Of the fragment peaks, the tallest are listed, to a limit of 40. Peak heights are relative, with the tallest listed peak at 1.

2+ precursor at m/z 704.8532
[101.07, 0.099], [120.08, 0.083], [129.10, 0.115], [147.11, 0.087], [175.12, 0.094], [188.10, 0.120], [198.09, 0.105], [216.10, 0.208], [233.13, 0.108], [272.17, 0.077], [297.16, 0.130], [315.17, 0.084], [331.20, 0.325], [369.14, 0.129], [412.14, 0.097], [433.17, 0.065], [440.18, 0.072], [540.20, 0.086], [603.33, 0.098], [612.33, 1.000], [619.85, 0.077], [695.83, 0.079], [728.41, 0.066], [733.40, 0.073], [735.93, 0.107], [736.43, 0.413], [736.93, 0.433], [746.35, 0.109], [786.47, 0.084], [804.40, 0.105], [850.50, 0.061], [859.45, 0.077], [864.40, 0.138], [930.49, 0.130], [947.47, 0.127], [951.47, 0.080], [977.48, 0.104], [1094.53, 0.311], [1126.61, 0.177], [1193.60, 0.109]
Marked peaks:
147.11 y1
331.20 y3
947.47 y9
1094.53 y10
1193.60 y11
216.10 b2
315.17 b3
129.10 y1-H2O
198.09 b2-H2O
297.16 b3-H2O
188.10 a2
120.08 immonium F
Interpretation: NTVFDSDVTVPSK (prob. 90%)
Modifications: none | Chemical formula: C61H97N15O23 | Calculated monoisotopic mass: 1407.6882 Da | Explained intensity: 30% | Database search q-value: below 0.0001 | Protein's organism: Rhizobium johnstonii | Precursor neutral mass: 1407.692 Da

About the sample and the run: The digest was prepared with trypsin. The measurements used Orbitrap Exploris 480 as the mass spectrometer and HCD for fragmentation.